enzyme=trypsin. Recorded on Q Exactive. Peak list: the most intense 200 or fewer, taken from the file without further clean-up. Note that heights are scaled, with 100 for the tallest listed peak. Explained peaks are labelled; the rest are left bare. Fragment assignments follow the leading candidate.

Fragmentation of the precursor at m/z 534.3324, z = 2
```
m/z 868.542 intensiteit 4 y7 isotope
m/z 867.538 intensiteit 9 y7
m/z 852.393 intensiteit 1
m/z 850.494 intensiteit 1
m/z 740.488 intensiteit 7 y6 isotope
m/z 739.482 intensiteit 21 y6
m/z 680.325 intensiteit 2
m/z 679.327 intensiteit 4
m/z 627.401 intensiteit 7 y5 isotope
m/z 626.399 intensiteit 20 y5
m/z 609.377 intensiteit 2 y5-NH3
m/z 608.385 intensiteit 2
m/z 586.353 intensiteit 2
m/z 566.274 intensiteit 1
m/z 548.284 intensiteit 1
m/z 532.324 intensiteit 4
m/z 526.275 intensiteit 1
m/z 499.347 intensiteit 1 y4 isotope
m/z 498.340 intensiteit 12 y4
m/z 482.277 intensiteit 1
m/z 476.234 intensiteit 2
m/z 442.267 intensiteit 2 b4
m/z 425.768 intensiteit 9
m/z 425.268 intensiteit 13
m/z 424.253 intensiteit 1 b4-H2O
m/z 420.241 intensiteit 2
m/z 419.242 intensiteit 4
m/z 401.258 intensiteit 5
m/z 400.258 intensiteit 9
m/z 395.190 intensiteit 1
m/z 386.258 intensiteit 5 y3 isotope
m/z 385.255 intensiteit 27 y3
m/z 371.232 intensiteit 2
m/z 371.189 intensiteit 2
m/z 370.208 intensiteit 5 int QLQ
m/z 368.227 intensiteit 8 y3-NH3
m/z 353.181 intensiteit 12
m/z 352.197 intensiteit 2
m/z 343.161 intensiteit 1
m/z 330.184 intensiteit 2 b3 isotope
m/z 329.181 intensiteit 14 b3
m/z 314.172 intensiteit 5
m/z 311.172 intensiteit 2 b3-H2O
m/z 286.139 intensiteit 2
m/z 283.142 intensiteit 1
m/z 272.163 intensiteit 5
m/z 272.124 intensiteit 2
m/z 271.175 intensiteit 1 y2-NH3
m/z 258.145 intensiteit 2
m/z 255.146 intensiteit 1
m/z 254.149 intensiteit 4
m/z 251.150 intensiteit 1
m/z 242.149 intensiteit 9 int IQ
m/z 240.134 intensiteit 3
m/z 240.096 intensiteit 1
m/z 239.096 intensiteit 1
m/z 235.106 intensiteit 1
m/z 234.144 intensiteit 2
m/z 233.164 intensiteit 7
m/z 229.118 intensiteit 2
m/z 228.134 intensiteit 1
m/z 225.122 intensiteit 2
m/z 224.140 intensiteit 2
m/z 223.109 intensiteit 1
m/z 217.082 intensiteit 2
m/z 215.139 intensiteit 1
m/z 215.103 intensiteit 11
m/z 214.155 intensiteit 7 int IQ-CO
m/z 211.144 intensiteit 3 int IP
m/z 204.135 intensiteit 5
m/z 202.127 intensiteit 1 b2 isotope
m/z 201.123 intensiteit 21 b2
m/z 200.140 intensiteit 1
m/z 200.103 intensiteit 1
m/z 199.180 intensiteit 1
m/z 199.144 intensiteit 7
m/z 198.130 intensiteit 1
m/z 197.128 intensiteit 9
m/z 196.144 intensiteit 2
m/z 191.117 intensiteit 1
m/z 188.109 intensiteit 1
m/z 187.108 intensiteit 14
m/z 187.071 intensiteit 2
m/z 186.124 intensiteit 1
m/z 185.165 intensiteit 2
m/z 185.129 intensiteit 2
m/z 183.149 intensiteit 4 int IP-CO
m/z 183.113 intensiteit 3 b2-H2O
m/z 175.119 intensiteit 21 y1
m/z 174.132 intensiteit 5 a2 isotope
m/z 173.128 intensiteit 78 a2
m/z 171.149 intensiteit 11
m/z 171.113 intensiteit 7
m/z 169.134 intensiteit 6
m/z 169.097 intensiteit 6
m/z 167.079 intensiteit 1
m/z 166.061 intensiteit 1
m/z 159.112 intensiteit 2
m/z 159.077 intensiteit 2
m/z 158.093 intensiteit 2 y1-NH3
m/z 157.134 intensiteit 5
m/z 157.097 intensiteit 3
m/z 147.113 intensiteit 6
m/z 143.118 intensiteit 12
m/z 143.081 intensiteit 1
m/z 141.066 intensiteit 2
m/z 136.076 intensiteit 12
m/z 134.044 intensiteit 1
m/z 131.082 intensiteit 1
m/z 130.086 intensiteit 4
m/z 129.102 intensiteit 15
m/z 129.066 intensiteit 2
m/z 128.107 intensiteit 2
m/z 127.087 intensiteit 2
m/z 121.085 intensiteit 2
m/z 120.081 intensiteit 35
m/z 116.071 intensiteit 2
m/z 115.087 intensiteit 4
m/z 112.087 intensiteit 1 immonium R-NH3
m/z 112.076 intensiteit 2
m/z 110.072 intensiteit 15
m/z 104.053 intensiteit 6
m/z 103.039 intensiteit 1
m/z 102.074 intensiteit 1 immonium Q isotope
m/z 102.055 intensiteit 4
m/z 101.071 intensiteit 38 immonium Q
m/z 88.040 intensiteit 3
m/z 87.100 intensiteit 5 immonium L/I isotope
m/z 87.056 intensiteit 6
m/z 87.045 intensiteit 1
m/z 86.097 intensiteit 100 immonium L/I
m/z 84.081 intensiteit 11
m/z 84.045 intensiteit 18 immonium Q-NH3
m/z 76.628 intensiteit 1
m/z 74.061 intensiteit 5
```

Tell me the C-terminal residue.
Arginine [R].

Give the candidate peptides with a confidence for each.
SIQLQIPLR (confidence 0.99)

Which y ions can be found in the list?
y1, y3, y4, y5, y6 and y7.

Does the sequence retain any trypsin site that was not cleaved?
No site was missed.

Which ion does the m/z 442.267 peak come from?
m/z 442.267: b4, the first 4 residues (SIQL), charge 1+.

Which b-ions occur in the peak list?
b2, b3 and b4.